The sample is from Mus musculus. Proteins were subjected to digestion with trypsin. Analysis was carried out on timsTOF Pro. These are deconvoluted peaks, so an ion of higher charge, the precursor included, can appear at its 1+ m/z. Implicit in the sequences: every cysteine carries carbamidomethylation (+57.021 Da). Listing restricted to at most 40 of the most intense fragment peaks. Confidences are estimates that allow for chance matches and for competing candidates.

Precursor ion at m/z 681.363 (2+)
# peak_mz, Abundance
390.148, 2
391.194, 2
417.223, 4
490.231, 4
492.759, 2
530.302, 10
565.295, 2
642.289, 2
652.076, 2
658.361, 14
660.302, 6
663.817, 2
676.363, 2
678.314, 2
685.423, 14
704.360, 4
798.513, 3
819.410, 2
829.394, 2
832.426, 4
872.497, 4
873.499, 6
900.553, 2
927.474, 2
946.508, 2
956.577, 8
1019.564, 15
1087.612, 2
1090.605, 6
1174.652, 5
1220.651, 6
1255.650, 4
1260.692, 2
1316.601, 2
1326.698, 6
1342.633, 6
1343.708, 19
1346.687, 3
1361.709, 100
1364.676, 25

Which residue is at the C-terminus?
The residue is arginine (R).

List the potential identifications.
AAEAFK(hib)QLNQR, 90%

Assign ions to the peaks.
y3+ (417.223) | y4+ (530.302) | y5+ (658.361) | y6+ (872.497) | y7+ (1019.564) | y8+ (1090.605) | b5+ (490.231) | b6+ (704.360) | b7+ (832.426) | a6+ (676.363)

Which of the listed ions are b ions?
b5, b6 and b7.

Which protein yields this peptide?
Epidermal growth factor receptor kinase substrate 8-like protein 2 (Eps8l2, Q99K30), residues 279 to 289.

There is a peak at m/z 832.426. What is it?
m/z 832.426 represents b7+, namely the first 7 residues (AAEAFKQ), charge 1+.